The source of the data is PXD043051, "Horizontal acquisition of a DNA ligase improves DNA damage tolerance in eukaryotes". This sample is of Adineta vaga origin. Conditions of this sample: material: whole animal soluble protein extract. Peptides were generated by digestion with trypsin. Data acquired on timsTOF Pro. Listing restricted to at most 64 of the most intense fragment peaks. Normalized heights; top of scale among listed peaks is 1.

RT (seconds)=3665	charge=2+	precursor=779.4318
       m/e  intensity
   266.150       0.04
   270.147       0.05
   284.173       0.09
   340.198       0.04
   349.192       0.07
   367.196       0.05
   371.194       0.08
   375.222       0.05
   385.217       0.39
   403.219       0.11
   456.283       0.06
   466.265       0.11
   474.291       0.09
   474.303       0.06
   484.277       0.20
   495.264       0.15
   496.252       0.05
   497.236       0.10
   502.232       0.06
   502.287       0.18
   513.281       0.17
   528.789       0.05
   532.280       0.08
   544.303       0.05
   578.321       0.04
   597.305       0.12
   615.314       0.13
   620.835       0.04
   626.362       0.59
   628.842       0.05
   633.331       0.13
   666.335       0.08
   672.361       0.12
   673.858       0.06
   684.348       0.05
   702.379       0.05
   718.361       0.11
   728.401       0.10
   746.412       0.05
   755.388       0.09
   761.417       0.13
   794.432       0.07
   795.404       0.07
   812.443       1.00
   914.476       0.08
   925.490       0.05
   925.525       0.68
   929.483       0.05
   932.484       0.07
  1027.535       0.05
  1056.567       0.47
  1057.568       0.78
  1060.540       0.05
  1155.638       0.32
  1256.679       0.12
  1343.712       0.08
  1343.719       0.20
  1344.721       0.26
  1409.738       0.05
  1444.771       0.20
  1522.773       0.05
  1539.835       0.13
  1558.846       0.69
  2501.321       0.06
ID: LTSTVMLWLQTHK
Confidence: almost certain
Explained intensity: 60% | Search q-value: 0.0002 | Measured neutral mass: 1556.849 Da | Stretches of unproven order: H12-K13
Fragment ions: 284.173: y2 | 385.217: y3 | 513.281: y4 | 626.362: y5 | 812.443: y6 | 925.525: y7 | 1056.567: y8 | 528.789: y8 2+ | 1155.638: y9 | 578.321: y9 2+ | 1256.679: y10 | 628.842: y10 2+ | 1343.712: y11 | 672.361: y11 2+ | 1444.771: y12 | 403.219: b4 | 502.287: b5 | 633.331: b6 | 746.412: b7 | 932.484: b8 | 495.264: y4-H2O | 496.252: y4-NH3 | 794.432: y6-H2O | 795.404: y6-NH3 | 484.277: b5-H2O | 615.314: b6-H2O | 728.401: b7-H2O | 914.476: b8-H2O | 375.222: a4 | 474.291: a5